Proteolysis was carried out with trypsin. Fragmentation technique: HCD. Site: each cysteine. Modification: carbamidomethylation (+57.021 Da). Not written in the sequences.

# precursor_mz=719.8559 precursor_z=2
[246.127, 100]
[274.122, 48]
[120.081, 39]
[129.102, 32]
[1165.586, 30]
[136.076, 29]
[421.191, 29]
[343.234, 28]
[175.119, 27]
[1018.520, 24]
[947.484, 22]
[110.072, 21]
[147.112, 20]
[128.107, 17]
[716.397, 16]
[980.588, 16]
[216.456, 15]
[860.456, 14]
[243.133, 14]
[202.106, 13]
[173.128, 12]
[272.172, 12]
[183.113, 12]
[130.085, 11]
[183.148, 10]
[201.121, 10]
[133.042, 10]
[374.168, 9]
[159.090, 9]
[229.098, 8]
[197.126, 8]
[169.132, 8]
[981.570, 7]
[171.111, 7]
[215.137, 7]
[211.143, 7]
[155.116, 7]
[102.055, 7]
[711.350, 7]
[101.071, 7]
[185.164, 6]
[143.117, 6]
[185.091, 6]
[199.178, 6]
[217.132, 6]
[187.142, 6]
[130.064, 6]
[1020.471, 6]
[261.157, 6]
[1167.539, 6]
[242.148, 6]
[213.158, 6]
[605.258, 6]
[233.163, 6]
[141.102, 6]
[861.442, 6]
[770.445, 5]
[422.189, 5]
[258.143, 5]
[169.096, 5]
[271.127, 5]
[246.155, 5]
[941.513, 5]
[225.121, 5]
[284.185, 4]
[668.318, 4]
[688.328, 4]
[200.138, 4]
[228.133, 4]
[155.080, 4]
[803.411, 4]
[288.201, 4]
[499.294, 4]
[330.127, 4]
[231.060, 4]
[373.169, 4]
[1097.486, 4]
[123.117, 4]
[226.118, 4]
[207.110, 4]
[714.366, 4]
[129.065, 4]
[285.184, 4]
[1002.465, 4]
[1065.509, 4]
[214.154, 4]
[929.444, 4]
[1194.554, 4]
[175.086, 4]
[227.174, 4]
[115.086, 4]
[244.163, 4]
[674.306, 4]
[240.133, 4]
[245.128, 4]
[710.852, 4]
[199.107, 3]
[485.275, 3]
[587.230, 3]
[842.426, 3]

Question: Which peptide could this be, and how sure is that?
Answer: CLFASGSPFEPVK
Probability correct: 99%

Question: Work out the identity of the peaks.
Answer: 147.112 = y1 +K; 343.234 = y3 +PV; 716.397 = y6 +PFE; 860.456 = y8 +GS; 947.484 = y9 +S; 1018.520 = y10 +A; 1165.586 = y11 +F; 274.122 = b2 +CL; 421.191 = b3 +F; 129.102 = y1-H2O; 130.085 = y1-NH3; 133.042 = a1; 246.127 = a2; 710.852 = p-H2O²⁺; 169.132 = int. PV-CO; 185.091 = int. SP; 197.126 = int. PV; 217.132 = int. PF-CO; 233.163 = int. LF-CO; 245.128 = int. PF; 261.157 = int. LF; 374.168 = int. PFE; 102.055 = E immonium; 120.081 = F immonium

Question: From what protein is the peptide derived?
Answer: NAD-dependent malic enzyme, mitochondrial (Me2, Q99KE1), residues 441 to 453.

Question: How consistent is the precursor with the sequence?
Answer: Theoretical m/z 719.8554; mass error +0.7 ppm.